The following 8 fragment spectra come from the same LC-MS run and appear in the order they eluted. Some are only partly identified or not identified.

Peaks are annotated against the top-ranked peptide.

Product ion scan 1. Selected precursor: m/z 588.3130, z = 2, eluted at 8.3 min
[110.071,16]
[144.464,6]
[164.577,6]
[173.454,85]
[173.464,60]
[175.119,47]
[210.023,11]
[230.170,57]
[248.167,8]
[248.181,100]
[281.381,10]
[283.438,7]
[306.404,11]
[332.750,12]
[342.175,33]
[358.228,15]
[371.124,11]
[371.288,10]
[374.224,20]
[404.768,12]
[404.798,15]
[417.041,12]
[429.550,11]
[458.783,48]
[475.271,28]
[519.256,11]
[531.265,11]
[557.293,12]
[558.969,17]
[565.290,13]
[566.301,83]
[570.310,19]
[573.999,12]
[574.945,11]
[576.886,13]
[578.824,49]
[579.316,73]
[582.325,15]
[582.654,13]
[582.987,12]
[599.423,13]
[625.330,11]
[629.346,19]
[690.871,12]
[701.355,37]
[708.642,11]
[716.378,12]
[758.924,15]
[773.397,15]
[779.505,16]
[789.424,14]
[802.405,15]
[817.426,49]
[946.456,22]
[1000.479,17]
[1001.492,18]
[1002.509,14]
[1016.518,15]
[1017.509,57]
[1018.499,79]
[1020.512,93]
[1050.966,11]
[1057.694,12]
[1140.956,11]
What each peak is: -
Hits: unknown

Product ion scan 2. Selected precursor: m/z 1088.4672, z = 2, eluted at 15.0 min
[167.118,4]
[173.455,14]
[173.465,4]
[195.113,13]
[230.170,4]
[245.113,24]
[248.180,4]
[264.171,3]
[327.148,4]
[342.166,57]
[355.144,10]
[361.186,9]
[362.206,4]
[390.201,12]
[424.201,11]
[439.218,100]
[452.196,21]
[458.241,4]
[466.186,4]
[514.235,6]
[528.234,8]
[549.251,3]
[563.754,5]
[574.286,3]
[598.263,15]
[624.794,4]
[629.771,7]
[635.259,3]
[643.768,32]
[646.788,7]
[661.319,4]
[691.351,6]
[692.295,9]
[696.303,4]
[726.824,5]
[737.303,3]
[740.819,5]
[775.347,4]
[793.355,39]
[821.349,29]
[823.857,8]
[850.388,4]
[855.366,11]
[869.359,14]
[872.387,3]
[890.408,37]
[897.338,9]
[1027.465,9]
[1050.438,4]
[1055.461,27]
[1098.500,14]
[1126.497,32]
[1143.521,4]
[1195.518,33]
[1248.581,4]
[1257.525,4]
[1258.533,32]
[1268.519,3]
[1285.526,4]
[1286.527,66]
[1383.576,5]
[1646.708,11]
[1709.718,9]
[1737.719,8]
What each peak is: y2 +PE (245.11); y3 +P (342.17); y4 +P (439.22); y6 +PC(+57.02) (696.30); y7 +P (793.36); y8 +P (890.41); y9 +C(+57.02) (1050.44); y11 +HA (1258.53); y11(2+) (629.77); b1 +(+229.16)-C(+57.02) (390.20); b3 +PS (574.29); b4 +S (661.32); b5 +C(+57.02) (821.35); b7 +PH (1055.46); b8 +A (1126.50); b8(2+) (563.75); b9 +C(+57.02) (1286.53); b9(2+) (643.77); b10 +P (1383.58); b10(2+) (692.30); b11(2+) +P (740.82); b13 +PC(+57.02) (1737.72); b13(2+) (869.36); y7-H2O (775.35); b9-H2O (1268.52); a1 (362.21); a7 (1027.47); a8 (1098.50); a13 (1709.72); internal PP-CO (167.12); internal PP (195.11); internal C(+57.02)PP (355.14); internal C(+57.02)PPP (452.20); internal C(+57.02)PHA (466.19); internal PPPC(+57.02)P (549.25); tag ion (230.17)
Hits: {"(+229.16)-C(+57.02)PSSC(+57.02)PHAC(+57.02)PPPC(+57.02)PPPE": 0.99}

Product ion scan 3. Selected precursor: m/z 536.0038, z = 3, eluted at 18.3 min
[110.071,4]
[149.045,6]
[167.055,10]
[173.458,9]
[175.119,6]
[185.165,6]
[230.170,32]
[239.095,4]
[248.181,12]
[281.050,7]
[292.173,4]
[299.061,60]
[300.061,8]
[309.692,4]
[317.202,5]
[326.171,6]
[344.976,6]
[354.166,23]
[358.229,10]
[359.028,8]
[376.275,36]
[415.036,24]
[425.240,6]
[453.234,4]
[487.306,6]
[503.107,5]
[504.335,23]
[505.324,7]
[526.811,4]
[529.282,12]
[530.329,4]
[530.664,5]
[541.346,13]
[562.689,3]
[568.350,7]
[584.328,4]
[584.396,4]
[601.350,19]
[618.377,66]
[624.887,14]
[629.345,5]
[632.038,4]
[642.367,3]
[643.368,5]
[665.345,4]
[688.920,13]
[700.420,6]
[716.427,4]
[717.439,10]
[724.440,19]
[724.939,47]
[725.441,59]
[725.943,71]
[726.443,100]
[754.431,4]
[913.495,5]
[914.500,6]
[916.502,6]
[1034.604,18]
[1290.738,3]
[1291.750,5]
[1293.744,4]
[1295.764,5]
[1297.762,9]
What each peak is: y1 +K(+229.16) (376.28); y3 +EC(+57.02) (665.35); y5(2+) +LK(+229.16) (568.35); y6(2+) +L (624.89); b1 +(+229.16)-Q (358.23); b3 +LL (584.40); precursor-NH3(3+) (530.33); tag ion (230.17); precursor-NH3(3+)+i (530.66)
Hits: {"(+229.16)-QLLK(+229.16)EC(+57.02)K(+229.16)": 0.65}

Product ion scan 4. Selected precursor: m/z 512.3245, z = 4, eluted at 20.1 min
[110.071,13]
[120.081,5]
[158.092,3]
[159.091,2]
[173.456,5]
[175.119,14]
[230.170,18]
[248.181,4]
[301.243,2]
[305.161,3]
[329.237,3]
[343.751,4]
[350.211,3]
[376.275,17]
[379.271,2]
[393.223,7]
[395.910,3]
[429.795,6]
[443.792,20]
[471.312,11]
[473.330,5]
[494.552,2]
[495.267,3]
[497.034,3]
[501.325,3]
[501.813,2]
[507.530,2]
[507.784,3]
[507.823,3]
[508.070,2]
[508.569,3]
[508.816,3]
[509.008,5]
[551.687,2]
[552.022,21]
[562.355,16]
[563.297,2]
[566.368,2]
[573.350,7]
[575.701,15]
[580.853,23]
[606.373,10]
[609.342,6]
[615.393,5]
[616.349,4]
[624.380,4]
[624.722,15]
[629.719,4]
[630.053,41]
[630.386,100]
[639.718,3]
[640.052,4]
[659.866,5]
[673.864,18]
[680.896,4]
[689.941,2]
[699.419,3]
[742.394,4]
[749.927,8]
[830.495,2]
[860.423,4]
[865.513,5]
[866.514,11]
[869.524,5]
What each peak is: y1 +R (175.12); y3 +AF (393.22); y8(2+) (580.85); y10(2+) +AE (680.90); y11(3+) +K(+229.16) (573.35); b1 +(+229.16)-V (329.24); b2(2+) +K(+229.16) (343.75); b3(2+) +A (379.27); b4(2+) +E (443.79); b7(3+) +PAK(+229.16) (471.31); b8(3+) +I (509.01); b9(3+) +E (552.02); b10(3+) +A (575.70); b11(3+) +F (624.72); y1-NH3 (158.09); y2-NH3 (305.16); a1 (301.24); precursor-H2O(4+) (507.82); precursor-NH3(4+) (508.07); immonium F (120.08); tag ion (230.17)
Hits: {"(+229.16)-VK(+229.16)AEPAK(+229.16)IEAFR": 0.99}

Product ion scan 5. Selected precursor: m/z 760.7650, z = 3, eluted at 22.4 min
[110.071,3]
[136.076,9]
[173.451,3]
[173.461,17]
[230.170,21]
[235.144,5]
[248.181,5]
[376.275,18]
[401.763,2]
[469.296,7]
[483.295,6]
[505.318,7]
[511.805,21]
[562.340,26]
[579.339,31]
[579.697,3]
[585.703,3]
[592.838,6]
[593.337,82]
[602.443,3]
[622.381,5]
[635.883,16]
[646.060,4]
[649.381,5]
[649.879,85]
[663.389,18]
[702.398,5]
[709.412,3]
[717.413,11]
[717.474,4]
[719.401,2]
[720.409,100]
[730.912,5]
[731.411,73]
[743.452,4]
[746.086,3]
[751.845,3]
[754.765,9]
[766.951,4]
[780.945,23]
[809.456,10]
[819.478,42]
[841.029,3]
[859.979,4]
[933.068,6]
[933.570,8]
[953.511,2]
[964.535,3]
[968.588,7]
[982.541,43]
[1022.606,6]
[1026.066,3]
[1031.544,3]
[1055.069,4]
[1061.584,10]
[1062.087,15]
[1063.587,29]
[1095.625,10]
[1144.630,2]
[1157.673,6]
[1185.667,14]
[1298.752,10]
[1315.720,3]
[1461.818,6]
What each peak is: -
Hits: unknown

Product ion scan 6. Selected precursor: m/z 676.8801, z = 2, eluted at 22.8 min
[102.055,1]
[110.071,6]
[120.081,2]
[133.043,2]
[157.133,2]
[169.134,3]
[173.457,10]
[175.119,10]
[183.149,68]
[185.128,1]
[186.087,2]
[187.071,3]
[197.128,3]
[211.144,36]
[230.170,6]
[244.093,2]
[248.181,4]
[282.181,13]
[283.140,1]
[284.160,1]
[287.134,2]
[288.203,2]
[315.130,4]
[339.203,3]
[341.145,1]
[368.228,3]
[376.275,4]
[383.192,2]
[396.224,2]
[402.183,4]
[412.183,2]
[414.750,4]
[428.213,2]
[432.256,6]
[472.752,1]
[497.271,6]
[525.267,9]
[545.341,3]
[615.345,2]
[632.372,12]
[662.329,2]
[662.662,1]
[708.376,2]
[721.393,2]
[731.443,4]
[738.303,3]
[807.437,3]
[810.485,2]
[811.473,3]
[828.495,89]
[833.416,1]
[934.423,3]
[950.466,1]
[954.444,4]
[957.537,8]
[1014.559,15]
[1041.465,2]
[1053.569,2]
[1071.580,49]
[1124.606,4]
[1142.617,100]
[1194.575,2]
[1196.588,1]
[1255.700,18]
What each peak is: -
Hits: no peptide assigned

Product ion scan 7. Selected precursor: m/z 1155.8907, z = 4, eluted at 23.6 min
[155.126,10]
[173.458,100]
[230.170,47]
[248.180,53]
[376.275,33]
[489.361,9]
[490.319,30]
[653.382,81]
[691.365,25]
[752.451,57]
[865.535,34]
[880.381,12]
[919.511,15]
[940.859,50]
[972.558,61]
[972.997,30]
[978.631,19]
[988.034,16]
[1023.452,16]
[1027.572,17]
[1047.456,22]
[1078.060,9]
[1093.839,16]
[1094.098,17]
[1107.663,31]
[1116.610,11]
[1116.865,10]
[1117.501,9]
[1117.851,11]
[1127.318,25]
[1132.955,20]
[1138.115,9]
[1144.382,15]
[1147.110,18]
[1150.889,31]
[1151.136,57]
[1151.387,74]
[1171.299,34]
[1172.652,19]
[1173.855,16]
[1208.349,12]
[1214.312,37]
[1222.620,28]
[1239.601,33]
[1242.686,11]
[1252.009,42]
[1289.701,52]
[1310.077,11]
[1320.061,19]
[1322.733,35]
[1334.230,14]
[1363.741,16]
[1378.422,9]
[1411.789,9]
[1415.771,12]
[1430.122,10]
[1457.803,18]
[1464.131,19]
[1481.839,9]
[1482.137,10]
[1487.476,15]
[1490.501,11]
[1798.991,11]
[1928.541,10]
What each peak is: -
Hits: unknown

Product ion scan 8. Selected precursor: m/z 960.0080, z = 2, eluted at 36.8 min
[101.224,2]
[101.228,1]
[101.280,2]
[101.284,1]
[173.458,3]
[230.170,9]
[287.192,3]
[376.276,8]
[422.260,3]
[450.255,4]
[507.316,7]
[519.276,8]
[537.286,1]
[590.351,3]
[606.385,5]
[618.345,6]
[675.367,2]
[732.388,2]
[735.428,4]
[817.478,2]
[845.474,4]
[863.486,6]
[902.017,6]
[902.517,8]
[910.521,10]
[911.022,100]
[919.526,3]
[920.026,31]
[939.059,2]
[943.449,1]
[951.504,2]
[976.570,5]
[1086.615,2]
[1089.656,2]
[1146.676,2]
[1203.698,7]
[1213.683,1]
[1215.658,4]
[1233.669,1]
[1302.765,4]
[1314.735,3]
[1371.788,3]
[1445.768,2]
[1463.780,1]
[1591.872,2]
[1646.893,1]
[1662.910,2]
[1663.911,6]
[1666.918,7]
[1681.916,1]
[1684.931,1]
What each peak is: -
Hits: no peptide assigned

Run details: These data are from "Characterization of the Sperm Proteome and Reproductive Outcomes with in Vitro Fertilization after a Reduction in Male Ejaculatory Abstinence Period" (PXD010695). Sample source (organism): Homo sapiens. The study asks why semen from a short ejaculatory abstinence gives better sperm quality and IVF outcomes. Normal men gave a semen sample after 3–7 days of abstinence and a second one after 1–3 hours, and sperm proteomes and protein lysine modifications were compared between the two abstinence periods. The sample: material: sperm from semen; clinical group: normal. enzyme=trypsin. The instrument was Orbitrap Fusion, and the fragmentation method was HCD.